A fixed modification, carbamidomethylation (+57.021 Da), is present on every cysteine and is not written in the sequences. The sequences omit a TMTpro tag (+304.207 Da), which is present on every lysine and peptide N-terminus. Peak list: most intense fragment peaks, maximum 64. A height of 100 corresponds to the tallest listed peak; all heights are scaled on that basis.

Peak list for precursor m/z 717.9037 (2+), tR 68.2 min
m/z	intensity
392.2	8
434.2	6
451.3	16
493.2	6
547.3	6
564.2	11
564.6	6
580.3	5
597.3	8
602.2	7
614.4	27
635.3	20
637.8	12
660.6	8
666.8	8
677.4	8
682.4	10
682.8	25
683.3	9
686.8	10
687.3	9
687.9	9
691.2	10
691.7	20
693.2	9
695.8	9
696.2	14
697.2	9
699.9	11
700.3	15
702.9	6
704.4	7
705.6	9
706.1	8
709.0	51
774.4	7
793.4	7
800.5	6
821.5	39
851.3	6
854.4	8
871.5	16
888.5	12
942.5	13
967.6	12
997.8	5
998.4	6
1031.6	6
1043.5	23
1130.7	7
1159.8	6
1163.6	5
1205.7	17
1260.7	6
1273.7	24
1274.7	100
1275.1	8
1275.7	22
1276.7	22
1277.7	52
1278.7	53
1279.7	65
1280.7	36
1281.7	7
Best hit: STAAWPLGATR (high, 99%)
PTMs: only the fixed ones
Formula: C58[13C]7H104N16[15N]2O18
Theoretical neutral mass: 1433.7952 Da
Precursor error: -1.6 ppm
Intensity explained: 26%
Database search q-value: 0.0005
Source protein: Siderophore biosynthesis non-ribosomal peptide synthetase modules (KY5_0291, A0A291Q0P4)
Location: 358-368
Order not fixed by the main ion series: P6-L7, G8-A9
Interpreted peaks:
392.2	8	b(1)+
434.2	6	unassigned
451.3	16	unassigned
493.2	6	b(2)+
547.3	6	b(3)-NH3+
564.2	11	b(3)+
564.6	6	unassigned
580.3	5	unassigned
597.3	8	y(6)-NH3+
602.2	7	unassigned
614.4	27	y(6)+
635.3	20	b(4)+
637.8	12	unassigned
660.6	8	unassigned
666.8	8	unassigned
677.4	8	unassigned
682.4	10	unassigned
682.8	25	unassigned
683.3	9	unassigned
686.8	10	unassigned
687.3	9	unassigned
687.9	9	unassigned
691.2	10	unassigned
691.7	20	unassigned
693.2	9	unassigned
695.8	9	unassigned
696.2	14	unassigned
697.2	9	unassigned
699.9	11	unassigned
700.3	15	unassigned
702.9	6	unassigned
704.4	7	unassigned
705.6	9	unassigned
706.1	8	unassigned
709.0	51	precursor-H2O++
774.4	7	unassigned
793.4	7	a(5)+
800.5	6	y(7)+
821.5	39	b(5)+
851.3	6	unassigned
854.4	8	y(8)-NH3+
871.5	16	y(8)+
888.5	12	unassigned
942.5	13	y(9)+
967.6	12	unassigned
997.8	5	unassigned
998.4	6	unassigned
1031.6	6	b(7)+
1043.5	23	y(10)+
1130.7	7	unassigned
1159.8	6	b(9)+
1163.6	5	unassigned
1205.7	17	unassigned
1260.7	6	b(10)+
1273.7	24	unassigned
1274.7	100	unassigned
1275.1	8	unassigned
1275.7	22	unassigned
1276.7	22	unassigned
1277.7	52	unassigned
1278.7	53	unassigned
1279.7	65	unassigned
1280.7	36	unassigned
1281.7	7	unassigned

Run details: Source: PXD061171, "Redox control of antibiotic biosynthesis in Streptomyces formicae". Origin (species): Streptomyces formicae. Recorded for this sample: material: whole-cell biomass; medium: SFM agar; time: 5 days growth. Protease used: trypsin. The mass spectrometer used was Orbitrap Eclipse, with CID as the fragmentation method. Fragment tolerance: 0.5 m/z.